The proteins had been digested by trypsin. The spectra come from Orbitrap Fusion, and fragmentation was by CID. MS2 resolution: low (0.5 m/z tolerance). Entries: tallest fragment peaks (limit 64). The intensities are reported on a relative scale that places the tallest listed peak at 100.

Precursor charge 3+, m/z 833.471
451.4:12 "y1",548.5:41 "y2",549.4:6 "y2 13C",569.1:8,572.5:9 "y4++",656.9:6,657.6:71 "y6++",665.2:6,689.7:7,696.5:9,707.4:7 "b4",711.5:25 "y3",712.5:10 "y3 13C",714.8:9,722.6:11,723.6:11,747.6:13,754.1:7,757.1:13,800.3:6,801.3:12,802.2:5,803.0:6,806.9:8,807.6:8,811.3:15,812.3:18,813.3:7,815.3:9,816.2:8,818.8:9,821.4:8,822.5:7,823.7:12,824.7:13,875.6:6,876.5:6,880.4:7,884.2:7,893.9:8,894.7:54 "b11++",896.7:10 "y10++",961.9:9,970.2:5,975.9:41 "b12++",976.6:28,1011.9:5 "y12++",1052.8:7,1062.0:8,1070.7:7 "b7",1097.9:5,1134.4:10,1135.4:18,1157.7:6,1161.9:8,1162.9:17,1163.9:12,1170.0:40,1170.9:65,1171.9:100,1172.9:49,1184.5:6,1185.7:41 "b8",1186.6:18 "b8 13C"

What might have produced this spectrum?
[TMTpro]-ATTESFEDGLK[TMTpro]YPK[TMTpro] (prob. 99%)

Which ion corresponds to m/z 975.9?
That's b12++ at m/z 975.9, in other words the first 12 residues (ATTESFEDGLKY), charge 2+.

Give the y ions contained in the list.
y1, y2, y3, y4, y6, y10 and y12.

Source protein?
Nuclear receptor corepressor 1 (NCOR1, O75376), residues 1303 to 1316.

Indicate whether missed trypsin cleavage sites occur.
1 missed, following K11.